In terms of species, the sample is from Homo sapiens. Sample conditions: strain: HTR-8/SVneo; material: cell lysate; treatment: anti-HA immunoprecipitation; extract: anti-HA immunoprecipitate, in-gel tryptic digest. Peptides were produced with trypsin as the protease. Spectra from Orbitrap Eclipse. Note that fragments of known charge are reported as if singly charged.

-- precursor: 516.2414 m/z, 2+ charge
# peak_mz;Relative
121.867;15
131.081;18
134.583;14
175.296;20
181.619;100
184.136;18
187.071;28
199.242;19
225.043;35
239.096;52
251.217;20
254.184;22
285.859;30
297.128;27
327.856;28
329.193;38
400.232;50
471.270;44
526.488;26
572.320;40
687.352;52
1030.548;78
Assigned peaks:
| m/z | ion |
|---|---|
| 329.193 | y3 +PGR |
| 400.232 | y4 +A |
| 471.270 | y5 +A |
| 572.320 | y6 +T |
| 687.352 | y7 +D |
| 131.081 | a2 |
Putative IDs:
* TGGEDTAAPGR, probability 0.99
Modifications: none; Elemental formula: C40H66N14O18; Calculated monoisotopic mass: 1030.4680 Da; Precursor error: +0.3 ppm; Explained intensity: 31%; Backbone bonds with an ion: 5 of 10; From protein: dCTP pyrophosphatase 1 (DCTPP1, Q9H773); Location: 12-22; Precursor neutral mass: 1030.468 Da